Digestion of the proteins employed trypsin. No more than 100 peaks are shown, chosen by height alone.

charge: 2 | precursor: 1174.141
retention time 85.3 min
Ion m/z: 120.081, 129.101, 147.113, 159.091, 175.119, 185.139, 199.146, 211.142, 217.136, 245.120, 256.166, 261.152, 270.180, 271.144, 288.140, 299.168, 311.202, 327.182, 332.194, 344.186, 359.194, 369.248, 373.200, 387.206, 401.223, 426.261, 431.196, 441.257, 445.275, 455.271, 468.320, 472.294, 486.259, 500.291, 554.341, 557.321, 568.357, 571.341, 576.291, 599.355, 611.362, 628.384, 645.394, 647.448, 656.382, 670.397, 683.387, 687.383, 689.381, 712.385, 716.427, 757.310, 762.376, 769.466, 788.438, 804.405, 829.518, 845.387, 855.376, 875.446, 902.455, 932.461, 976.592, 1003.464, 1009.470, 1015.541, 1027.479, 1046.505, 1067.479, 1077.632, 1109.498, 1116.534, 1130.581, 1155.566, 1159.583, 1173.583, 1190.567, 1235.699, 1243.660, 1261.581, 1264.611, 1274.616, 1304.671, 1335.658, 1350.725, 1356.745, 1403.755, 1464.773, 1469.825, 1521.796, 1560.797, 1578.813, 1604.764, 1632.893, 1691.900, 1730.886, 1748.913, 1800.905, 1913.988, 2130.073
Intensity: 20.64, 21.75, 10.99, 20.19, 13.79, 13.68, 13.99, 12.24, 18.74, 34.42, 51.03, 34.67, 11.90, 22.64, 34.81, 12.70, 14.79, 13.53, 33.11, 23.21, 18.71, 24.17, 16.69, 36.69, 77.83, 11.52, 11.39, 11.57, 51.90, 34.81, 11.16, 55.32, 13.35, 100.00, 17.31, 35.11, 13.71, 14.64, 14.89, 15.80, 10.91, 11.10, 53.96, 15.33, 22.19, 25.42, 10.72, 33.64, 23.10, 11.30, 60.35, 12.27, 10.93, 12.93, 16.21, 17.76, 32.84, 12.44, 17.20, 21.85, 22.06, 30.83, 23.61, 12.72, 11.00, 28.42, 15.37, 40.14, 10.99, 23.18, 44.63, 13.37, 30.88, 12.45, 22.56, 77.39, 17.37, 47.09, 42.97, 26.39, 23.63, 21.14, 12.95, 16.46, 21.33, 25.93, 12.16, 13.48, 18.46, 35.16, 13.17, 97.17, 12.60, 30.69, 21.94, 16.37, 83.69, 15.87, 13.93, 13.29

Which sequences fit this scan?
1) VGVMLVGLGGNN[Deamidated]GTTFLASILANK (confidence 0.99)

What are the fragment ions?
120.081,immonium F
129.101,a2
147.113,y1
256.166,b3
261.152,y2
270.180,internal-LVG
288.140,internal-GVM
332.194,y3
387.206,b4
401.223,internal-GVML
445.275,y4
472.294,a5
500.291,b5
599.355,b6
628.384,a7
645.394,y6
656.382,b7
716.427,y7
769.466,b8
829.518,y8
976.592,y9
1077.632,y10
1235.699,y12
1350.725,y13
1464.773,y14
1521.796,y15
1560.797,y16-H2O
1578.813,y16
1691.900,y17
1730.886,y18-H2O
1748.913,y18

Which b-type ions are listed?
b3, b4, b5, b6, b7 and b8.

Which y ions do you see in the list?
y1, y2, y3, y4, y6, y7, y8, y9, y10, y12, y13, y14, y15, y16, y17 and y18.

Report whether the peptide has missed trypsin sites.
No, none.